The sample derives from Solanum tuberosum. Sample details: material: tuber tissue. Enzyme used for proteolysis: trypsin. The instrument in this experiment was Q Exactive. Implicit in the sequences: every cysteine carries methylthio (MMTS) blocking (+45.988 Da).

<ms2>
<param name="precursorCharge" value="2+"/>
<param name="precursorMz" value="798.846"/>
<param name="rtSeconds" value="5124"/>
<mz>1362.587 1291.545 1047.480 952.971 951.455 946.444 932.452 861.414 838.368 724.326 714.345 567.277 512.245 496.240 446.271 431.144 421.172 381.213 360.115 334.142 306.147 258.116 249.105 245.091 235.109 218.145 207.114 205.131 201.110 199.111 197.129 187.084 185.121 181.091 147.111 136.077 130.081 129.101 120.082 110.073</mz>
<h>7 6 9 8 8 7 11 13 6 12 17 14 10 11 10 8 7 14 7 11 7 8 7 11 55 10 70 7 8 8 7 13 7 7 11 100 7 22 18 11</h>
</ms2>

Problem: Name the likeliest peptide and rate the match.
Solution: YAADEDAFFADYAK (near certain, 99%)

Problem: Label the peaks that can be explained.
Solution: 120.082 [imm. F], 129.101 [y1-H2O], 136.077 [imm. Y], 147.111 [y1], 207.114 [a2], 235.109 [b2], 306.147 [b3], 334.142 [int DAF], 381.213 [y3], 421.172 [b4], 431.144 [int ADED], 496.240 [y4], 567.277 [y5], 714.345 [y6], 861.414 [y7], 932.452 [y8], 1047.480 [y9], 1291.545 [y11], 1362.587 [y12]

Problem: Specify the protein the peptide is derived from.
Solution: Ascorbate peroxidase (M1CY59), residues 224 to 237; it is shared, with other genes numbering 3.

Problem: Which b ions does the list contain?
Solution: b2, b3 and b4.

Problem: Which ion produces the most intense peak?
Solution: Assignment for m/z 136.077: imm. Y, i.e. the immonium ion of tyrosine.

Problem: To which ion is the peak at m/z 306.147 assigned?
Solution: Assignment for m/z 306.147: b3, i.e. the first 3 residues (YAA), charge 1+.